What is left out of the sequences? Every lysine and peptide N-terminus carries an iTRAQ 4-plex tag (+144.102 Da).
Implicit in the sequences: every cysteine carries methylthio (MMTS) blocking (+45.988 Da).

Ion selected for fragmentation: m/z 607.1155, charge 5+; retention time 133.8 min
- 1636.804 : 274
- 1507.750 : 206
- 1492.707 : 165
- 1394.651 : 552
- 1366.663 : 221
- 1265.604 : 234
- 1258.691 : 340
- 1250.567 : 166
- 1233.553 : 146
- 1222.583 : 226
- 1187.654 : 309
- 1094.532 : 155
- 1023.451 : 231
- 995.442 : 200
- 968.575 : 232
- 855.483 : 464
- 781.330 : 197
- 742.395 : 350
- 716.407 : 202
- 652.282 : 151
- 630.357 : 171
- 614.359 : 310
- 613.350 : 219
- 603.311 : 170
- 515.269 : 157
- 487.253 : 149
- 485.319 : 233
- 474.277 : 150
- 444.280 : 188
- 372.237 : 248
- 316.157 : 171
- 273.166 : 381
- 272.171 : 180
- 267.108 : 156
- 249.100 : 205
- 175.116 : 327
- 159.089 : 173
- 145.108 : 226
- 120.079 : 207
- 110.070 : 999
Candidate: QVLEHNRDEEIEHAAMILEWLRR [0.90]
Modified residues: only the fixed ones
Error: -5.5 ppm
Bonds covered: 10 of 22
Species: Acidithiobacillus ferrooxidans
Observed mass: 3030.541 Da
Peak identities: 175.116 (y1), 1187.654 (y9), 1258.691 (y10), 273.166 (b1), 372.237 (b2), 485.319 (b3), 614.359 (b4), 1394.651 (b10), 1507.750 (b11), 1636.804 (b12), 613.350 (y4-NH3), 742.395 (y5-NH3), 855.483 (y6-NH3), 968.575 (y7-NH3), 1265.604 (y20-NH3++), 267.108 (int. EH), 487.253 (int. MILE), 110.070 (imm(H)), 159.089 (imm(W)), 145.108 (intact tag)

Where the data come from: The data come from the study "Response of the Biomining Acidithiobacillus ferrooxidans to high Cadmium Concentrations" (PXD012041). The origin of the sample is Acidithiobacillus ferrooxidans ATCC 53993. Conditions of this sample: strain: ATCC 53993; material: cells; itraq mix: control (114), adapted to 100 mM CdSO4 (115), 60 min shock in 75 mM CdSO4 (116). Enzymatic digestion was performed using trypsin. The instrument in this experiment was TripleTOF 5600.